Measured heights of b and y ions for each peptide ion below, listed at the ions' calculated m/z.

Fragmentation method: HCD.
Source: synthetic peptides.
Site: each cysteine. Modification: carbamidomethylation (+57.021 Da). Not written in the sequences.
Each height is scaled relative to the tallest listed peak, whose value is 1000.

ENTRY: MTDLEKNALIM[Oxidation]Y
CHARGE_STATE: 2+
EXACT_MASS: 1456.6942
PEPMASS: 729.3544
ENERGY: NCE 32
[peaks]
182.081 / 150 y1
233.095 / 230 b2
329.117 / 1000 y2
348.122 / 420 b3
442.201 / 160 y3
452.216 / 50 b8^2
461.206 / 120 b4
508.758 / 30 b9^2
590.249 / 200 b5
718.344 / 80 b6
740.365 / 20 y6
832.387 / 120 b7
868.460 / 100 y7
903.424 / 470 b8
997.502 / 60 y8
1016.508 / 530 b9
1110.586 / 30 y9
1129.592 / 170 b10
1225.613 / 60 y10
1326.661 / 20 y11
//

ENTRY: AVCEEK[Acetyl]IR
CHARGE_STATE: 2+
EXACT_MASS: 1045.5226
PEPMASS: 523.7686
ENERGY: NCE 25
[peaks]
171.113 / 210 b2
175.119 / 80 y1
288.203 / 60 y2
331.143 / 100 b3
438.716 / 1000 y6^2
458.309 / 70 y3
460.186 / 10 b4
488.250 / 80 y7^2
587.351 / 160 y4
589.229 / 20 b5
716.394 / 290 y5
759.334 / 20 b6
872.418 / 20 b7
876.424 / 720 y6
//

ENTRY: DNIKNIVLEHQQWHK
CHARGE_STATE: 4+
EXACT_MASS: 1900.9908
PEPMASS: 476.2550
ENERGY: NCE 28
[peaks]
147.113 / 180 y1
230.077 / 80 b2
284.172 / 30 y2
343.161 / 30 b3
369.189 / 30 y8^3
402.212 / 20 y9^3
432.217 / 170 y6^2
471.256 / 90 b4
496.738 / 120 y7^2
520.620 / 50 y12^3
553.281 / 1000 y8^2
558.314 / 80 y13^3
585.299 / 230 b5
596.329 / 20 y14^3
598.310 / 20 y4
602.815 / 320 y9^2
659.357 / 30 y10^2
698.383 / 280 b6
716.378 / 40 y11^2
716.881 / 30 b12^2
726.368 / 40 y5
780.426 / 10 y12^2
797.452 / 10 b7
863.427 / 20 y6
//

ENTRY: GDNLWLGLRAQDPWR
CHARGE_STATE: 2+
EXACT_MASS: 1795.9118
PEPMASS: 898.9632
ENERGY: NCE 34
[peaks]
175.119 / 240 y1
287.099 / 60 b3
400.183 / 50 b4
458.251 / 1000 y3
586.262 / 30 b5
699.375 / 20 y11^2
701.337 / 20 y5
772.374 / 30 y6
812.939 / 110 y13^2
1025.553 / 20 b9
1096.590 / 20 b10
1224.648 / 20 b11
1339.675 / 490 b12
//

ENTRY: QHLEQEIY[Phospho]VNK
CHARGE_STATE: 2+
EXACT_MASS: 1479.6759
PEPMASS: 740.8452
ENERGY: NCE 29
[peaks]
147.113 / 300 y1
261.156 / 640 y2
266.125 / 470 b2
360.224 / 270 y3
379.209 / 240 b3
508.251 / 70 b4
603.254 / 540 y4
676.816 / 360 y10^2
716.338 / 390 y5
765.353 / 60 b6
845.380 / 190 y6
878.437 / 70 b7
973.439 / 210 y7
1102.482 / 570 y8
1121.466 / 50 b8
1215.566 / 1000 y9
//

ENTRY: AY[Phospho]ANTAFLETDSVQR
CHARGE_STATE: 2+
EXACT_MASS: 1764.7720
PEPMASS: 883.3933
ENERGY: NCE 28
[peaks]
175.119 / 110 y1
303.178 / 120 y2
315.074 / 410 b2
386.111 / 280 b3
402.246 / 50 y3
489.278 / 180 y4
500.154 / 160 b4
601.202 / 130 b5
604.305 / 140 y5
672.239 / 140 b6
705.353 / 410 y6
819.307 / 70 b7
834.395 / 630 y7
947.479 / 680 y8
1094.548 / 1000 y9
1165.585 / 540 y10
1266.632 / 230 y11
1380.675 / 160 y12
1451.713 / 120 y13
//